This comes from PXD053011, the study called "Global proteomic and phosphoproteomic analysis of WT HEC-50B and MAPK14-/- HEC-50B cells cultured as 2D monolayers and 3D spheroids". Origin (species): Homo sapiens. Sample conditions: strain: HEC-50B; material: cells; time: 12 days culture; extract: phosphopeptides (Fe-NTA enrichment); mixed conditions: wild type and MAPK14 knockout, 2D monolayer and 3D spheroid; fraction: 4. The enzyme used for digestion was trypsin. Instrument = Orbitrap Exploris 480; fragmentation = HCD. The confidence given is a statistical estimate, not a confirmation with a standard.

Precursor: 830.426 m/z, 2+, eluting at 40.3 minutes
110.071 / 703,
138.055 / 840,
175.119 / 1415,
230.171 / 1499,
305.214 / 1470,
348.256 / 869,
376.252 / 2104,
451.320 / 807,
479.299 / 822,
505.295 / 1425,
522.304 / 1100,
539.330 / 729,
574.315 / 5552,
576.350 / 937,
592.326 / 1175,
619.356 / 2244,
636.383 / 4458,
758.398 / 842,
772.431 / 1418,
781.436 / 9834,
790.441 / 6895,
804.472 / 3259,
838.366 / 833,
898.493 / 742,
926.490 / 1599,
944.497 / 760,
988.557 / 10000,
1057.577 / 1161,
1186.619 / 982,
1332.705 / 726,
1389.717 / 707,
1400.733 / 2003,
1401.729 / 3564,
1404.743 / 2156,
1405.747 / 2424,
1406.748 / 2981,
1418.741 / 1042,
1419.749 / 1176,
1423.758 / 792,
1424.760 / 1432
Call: (tmtpro)-AES(ph)PSPAPPPGLR
Estimated confidence: 98%
Formula: C64[13C]7H116N17[15N]2O24P
Theoretical neutral mass: 1658.8354 Da
Share of listed intensity explained: 58%
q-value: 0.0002
Protein: Spindlin interactor and repressor of chromatin-binding protein (SPINDOC, Q9BUA3)
Location: 306-318
Organism: Homo sapiens
Neutral mass: 1658.837 Da
Order taken from the database: P4-S5, P6-A7, P9-L12
Labelled peaks:
110.071 / 703 [none],
138.055 / 840 [none],
175.119 / 1415 [y(1)],
230.171 / 1499 [none],
305.214 / 1470 [cleaved tag],
348.256 / 869 [a(1)],
376.252 / 2104 [b(1)],
451.320 / 807 [none],
479.299 / 822 [none],
505.295 / 1425 [b(2)],
522.304 / 1100 [y(5)-NH3],
539.330 / 729 [y(5)],
574.315 / 5552 [b(3)-H3PO4],
576.350 / 937 [none],
592.326 / 1175 [none],
619.356 / 2244 [y(6)-NH3],
636.383 / 4458 [y(6)],
758.398 / 842 [b(5)-H3PO4],
772.431 / 1418 [none],
781.436 / 9834 [prec-H3PO4^2],
790.441 / 6895 [none],
804.472 / 3259 [y(8)],
838.366 / 833 [b(5)-H2O],
898.493 / 742 [none],
926.490 / 1599 [b(7)-H3PO4],
944.497 / 760 [none],
988.557 / 10000 [y(10)],
1057.577 / 1161 [y(11)-H3PO4],
1186.619 / 982 [y(12)-H3PO4],
1332.705 / 726 [none],
1389.717 / 707 [none],
1400.733 / 2003 [none],
1401.729 / 3564 [none],
1404.743 / 2156 [none],
1405.747 / 2424 [none],
1406.748 / 2981 [none],
1418.741 / 1042 [none],
1419.749 / 1176 [none],
1423.758 / 792 [none],
1424.760 / 1432 [none]